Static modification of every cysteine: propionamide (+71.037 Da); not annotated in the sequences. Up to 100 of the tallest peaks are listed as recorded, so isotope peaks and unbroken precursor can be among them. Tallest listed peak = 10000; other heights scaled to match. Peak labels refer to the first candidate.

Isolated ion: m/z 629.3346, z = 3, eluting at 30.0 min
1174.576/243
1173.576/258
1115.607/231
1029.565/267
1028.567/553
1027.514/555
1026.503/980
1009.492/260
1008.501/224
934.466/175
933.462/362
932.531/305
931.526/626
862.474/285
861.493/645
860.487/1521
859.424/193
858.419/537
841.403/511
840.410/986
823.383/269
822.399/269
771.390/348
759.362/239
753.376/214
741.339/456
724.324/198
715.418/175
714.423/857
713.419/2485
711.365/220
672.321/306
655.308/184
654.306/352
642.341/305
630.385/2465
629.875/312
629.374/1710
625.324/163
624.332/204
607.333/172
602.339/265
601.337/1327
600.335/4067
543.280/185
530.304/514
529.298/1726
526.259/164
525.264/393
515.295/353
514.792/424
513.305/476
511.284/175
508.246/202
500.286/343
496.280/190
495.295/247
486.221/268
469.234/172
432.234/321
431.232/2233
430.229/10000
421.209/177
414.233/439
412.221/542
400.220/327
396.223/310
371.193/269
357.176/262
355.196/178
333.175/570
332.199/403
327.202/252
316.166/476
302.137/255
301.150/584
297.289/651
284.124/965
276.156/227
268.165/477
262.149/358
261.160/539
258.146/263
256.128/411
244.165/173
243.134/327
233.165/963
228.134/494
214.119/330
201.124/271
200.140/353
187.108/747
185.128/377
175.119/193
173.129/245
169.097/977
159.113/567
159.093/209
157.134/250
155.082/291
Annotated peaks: 276.156 y2, 333.175 y3, 430.229 y4, 529.298 y5, 600.335 y6, 713.419 y7, 860.487 y8, 931.526 y9, 1028.567 y10, 514.792 y10++, 1115.607 y11, 187.108 b2, 400.220 b4, 513.305 b5, 642.341 b6, 771.390 b7, 858.419 b8, 1026.503 b10, 1173.576 b11, 258.146 y2-H2O, 412.221 y4-H2O, 511.284 y5-H2O, 169.097 b2-H2O, 268.165 b3-H2O, 495.295 b5-H2O, 496.280 b5-NH3, 624.332 b6-H2O, 625.324 b6-NH3, 753.376 b7-H2O, 840.410 b8-H2O, 841.403 b8-NH3, 1008.501 b10-H2O, 1009.492 b10-NH3, 159.113 a2, 155.082 internal PG, 157.134 internal LA-CO, 185.128 internal LA, 200.140 internal NL-CO, 214.119 internal VN, 228.134 internal NL, 233.165 internal FL-CO, 243.134 internal LE, 256.128 internal SPA, 261.160 internal FL, 284.124 internal PGE, 301.150 internal SVN, 316.166 internal PAF, 327.202 internal VNL, 332.199 internal AFL, 357.176 internal NLE, 414.233 internal SVNL, 486.221 internal NLEE, 500.286 internal PAFLA, 431.232 y4 isotope, 432.234 y4 2nd isotope, 515.295 y10++ isotope, 530.304 y5 isotope, 601.337 y6 isotope, 602.339 y6 2nd isotope, 714.423 y7 isotope, 859.424 b8 isotope, 861.493 y8 isotope, 932.531 y9 isotope, 1027.514 b10 isotope, 1029.565 y10 isotope, 1174.576 b11 isotope
Possible sequences: {"VSVNLEESPAFLAVPGEK": "very high"}
Monoisotopic mass: 1884.9833 Da | Error: -0.7 ppm | Explained intensity: 80% | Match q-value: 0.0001 | Precursor neutral mass: 1884.982 Da

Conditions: Protein cleavage by trypsin. Spectra from Orbitrap Exploris 240, fragmentation method HCD.